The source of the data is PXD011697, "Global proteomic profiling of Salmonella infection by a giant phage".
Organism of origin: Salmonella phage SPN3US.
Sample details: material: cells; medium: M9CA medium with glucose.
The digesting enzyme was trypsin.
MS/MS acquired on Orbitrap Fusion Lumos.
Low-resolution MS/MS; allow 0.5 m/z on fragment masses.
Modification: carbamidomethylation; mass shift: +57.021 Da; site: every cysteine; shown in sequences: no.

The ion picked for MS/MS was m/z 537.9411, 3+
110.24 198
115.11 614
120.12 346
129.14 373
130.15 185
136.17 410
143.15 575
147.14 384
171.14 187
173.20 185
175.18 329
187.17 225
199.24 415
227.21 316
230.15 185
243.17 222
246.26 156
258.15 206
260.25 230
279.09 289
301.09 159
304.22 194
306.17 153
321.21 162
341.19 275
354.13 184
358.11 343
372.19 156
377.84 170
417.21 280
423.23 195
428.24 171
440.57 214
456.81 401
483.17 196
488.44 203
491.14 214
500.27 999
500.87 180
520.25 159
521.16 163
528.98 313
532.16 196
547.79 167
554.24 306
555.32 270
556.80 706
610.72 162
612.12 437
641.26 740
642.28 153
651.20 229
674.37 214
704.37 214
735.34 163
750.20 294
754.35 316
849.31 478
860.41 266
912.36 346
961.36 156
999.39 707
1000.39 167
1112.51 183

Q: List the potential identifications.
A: AADNQLSGTISHIER
Estimated probability: 99%

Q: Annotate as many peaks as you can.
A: {"H immonium": 110.24, "a2": 115.11, "b2": 143.15, "y1": 175.18, "a3": 230.15, "b3": 258.15, "y2": 304.22, "y5++": 321.21, "b4-H2O": 354.13, "b4": 372.19, "y6++": 377.84, "y3": 417.21, "y7++": 428.24, "y8++": 456.81, "b5-NH3": 483.17, "y9++ or b5": 500.27, "parent-H2O+++": 532.16, "y4": 554.24, "y10++": 556.80, "y5": 641.26, "y5 isotope": 642.28, "y13++": 735.34, "y6": 754.35, "y8": 912.36, "y9": 999.39, "y9 isotope": 1000.39, "y10": 1112.51}

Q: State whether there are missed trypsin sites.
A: There are none.

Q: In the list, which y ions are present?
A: y1, y2, y3, y4, y5, y6, y7, y8, y9, y10 and y13.

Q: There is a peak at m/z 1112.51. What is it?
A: Ion y10 is the peak at m/z 1112.51: the last 10 residues (LSGTISHIER), charge 1+.

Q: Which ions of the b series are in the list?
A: b2, b3 and b4.